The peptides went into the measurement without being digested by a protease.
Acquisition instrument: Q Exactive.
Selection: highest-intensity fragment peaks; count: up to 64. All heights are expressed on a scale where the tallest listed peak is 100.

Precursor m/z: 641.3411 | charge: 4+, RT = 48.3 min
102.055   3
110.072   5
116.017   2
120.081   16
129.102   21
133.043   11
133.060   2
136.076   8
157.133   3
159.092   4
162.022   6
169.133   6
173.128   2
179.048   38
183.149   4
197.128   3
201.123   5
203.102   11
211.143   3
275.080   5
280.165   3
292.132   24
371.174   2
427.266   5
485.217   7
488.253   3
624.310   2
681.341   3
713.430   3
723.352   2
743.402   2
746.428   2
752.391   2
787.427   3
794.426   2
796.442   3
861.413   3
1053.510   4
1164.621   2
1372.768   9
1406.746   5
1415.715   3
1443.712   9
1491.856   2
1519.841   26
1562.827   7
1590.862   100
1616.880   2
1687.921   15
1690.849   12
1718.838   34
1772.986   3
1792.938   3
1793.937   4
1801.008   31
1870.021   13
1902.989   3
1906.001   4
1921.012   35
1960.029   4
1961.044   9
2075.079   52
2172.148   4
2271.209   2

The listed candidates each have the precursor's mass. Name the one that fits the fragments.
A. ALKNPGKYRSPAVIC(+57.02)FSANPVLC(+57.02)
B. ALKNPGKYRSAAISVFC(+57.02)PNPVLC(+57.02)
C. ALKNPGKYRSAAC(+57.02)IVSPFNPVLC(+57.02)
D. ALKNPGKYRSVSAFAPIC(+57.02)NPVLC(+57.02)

D
Matched b and y ions: 9 for A, 9 for B, 9 for C and 14 for D.

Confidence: very strong, 99%
Annotation: y1 +C(+57.02) 179.048; y2 +L 292.132; y4 +PV 488.253; y15 1690.849; b4 427.266; b13 1372.768; b14 +F 1519.841; b15 +A 1590.862; b16 +P 1687.921; b17 +I 1801.008; b18 +C(+57.02) 1961.044; b19 +N 2075.079; b20 +P 2172.148; b21 +V 2271.209; b15-NH3(2+) 787.427; a2 157.133; int(PV-CO) 169.133; int(PI-CO) 183.149; int(PV) 197.128; int(PI) 211.143; int(C(+57.02)N) 275.080; int(PIC(+57.02)) 371.174; int(PIC(+57.02)N) 485.217; int(PIC(+57.02)NPV) 681.341; imm(F) 120.081; imm(C(cam)) 133.043; imm(Y) 136.076